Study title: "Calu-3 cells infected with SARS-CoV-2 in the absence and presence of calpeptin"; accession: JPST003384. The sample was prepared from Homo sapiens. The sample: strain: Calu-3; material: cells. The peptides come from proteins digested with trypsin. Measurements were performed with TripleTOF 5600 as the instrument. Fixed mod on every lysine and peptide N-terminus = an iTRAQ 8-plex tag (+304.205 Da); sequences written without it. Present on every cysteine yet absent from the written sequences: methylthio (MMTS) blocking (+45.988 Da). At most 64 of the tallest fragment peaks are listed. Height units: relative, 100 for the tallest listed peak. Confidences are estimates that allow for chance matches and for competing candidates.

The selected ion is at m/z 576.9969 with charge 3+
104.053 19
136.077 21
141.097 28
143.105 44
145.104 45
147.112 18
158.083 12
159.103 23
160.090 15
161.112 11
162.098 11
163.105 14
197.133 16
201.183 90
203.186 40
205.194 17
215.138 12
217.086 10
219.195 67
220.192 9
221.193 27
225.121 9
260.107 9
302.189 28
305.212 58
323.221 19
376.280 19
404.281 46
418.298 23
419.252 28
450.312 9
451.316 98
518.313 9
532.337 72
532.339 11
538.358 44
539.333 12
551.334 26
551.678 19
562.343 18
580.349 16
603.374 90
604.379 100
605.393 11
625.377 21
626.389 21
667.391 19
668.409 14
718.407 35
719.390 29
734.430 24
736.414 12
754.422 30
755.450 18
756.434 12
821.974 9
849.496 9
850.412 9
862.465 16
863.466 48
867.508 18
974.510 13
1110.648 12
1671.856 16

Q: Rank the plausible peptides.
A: VQAMQISSEK [0.99]

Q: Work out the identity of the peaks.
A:
451.316  y1
667.391  y3
754.422  y4
867.508  y5
404.281  b1
532.339  b2
603.374  b3
862.465  b5
562.343  y2-H2O
736.414  y4-H2O
849.496  y5-H2O
376.280  a1
104.053  imm. M
305.212  whole tag

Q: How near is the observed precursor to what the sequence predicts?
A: Using the theoretical m/z of 576.9973, one obtains an error of -0.7 ppm.

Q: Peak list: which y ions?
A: y1, y3, y4 and y5.